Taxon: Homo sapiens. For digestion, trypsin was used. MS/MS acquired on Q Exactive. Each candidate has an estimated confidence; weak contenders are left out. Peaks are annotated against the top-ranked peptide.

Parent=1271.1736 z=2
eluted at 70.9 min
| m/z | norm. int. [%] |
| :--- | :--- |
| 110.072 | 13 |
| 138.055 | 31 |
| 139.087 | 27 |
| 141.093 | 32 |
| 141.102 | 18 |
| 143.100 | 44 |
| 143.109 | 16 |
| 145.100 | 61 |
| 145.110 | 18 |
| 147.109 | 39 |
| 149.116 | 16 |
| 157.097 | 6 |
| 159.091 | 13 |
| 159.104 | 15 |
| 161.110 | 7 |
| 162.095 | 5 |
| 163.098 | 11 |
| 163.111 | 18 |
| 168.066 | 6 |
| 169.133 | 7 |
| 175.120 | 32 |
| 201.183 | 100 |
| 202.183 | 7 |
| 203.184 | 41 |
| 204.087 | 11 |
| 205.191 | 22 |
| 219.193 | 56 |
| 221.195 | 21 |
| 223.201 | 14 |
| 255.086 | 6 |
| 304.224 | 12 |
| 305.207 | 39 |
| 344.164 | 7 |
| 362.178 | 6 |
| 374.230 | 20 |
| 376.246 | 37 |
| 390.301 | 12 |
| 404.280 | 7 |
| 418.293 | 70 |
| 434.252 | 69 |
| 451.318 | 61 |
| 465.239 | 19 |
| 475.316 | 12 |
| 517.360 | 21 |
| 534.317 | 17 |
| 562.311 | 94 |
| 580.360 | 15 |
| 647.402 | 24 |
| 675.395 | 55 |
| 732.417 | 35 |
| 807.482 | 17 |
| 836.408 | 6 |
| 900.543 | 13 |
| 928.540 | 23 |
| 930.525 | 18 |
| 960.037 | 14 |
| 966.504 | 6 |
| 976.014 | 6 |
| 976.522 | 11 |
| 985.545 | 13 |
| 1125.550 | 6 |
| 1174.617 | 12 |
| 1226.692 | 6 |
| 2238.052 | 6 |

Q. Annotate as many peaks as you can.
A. 451.318 (y1), 580.360 (y2), 807.482 (y4), 434.252 (b1), 562.311 (b2), 675.395 (b3), 732.417 (b4), 928.540 (b6), 534.317 (a2), 647.402 (a3), 900.543 (a6), 159.091 (Imm-W)

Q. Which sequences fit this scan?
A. (itraq8)-EQLGPVTQEFWDNLEK(itraq8)
Posterior probability: 99%

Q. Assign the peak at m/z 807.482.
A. It is y4 at m/z 807.482: the last 4 residues (NLEK), charge 1+.